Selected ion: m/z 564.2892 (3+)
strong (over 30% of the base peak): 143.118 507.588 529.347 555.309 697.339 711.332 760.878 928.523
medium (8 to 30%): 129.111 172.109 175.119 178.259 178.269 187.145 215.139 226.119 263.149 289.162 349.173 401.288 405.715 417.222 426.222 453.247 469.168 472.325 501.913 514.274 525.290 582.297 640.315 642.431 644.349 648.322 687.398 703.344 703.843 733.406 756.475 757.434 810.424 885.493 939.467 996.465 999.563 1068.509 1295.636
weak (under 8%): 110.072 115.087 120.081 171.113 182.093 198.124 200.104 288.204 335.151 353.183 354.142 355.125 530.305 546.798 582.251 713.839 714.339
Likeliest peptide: GLPQGGLEELGDVHNR [99%]
Mods: none
Chemical formula: C71H115N23O25
Precursor error: +1.4 ppm
Bonds covered: 12 of 15
From protein: DNA topoisomerase 4 subunit B (parE, Q2K867)
Measured neutral mass: 1689.846 Da
Marked peaks:
- imm. H, 110.072
- a2+, 143.118
- b2+, 171.113
- y1+, 175.119
- y4++, 263.149
- y2+, 289.162
- y6++, 349.173
- y7++, 405.715
- y3+, 426.222
- b5+, 453.247
- y14+++, 507.588
- y4+, 525.290
- y10-H2O++, 582.297
- y5+, 640.315
- y12++, 648.322
- y6+, 697.339
- y13-H2O++, 703.344
- y13-NH3++, 703.843
- y14++, 760.878
- y7+, 810.424
- y8+, 939.467
- y9+, 1068.509
- y12+, 1295.636
Probable co-eluting peptide: ELGALNIGGAGR [z=2] - y5+ 417.222, y6+ 530.305, y7+ 644.349, y8+ 757.434, y10+ 885.493

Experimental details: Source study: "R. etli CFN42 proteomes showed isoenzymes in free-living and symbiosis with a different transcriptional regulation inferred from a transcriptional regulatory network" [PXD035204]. Taxon: Rhizobium etli CFN 42. Sample conditions: strain: CFN42; material: free-living cells; setting: free-living culture; time: 6 h growth; medium: minimal medium with ammonium chloride and succinate. Digestion was done with trypsin. Acquisition: HCD on LTQ.